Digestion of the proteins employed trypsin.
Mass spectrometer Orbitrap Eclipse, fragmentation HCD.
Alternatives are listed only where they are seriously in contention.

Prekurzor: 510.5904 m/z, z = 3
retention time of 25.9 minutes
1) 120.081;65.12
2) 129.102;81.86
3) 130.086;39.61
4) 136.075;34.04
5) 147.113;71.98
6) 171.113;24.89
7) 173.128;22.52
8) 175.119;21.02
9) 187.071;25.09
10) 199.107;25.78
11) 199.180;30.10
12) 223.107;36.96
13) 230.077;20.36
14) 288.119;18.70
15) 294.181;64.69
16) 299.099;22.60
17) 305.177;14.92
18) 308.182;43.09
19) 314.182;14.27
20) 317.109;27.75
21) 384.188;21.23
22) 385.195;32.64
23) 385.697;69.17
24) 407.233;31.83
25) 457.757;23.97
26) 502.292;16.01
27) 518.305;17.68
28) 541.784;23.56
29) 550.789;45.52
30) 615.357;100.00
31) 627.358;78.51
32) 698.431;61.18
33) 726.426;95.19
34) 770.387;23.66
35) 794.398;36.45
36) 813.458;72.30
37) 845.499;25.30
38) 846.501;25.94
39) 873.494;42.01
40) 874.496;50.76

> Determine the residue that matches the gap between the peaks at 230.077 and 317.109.
They sit 87.032 apart, and that matches serine (S) (residue mass 87.032).

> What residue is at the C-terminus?
The residue is arginine (R).

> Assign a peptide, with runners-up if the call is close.
GGDSIGETPTPGASKR
Probability: 0.99

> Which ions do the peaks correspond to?
ion	m/z
y1	175.119
b3	230.077
internal-GET	288.119
b4-H2O	299.099
y6++	308.182
b4	317.109
y8++	407.233
y9++	457.757
y5	518.305
y11-H2O++	541.784
y11++	550.789
y6	615.357
y8	813.458

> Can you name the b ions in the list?
b3 and b4.

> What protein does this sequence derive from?
Splicing factor 3B subunit 1 (SF3B1, O75533, Homo sapiens), residues 319 to 334.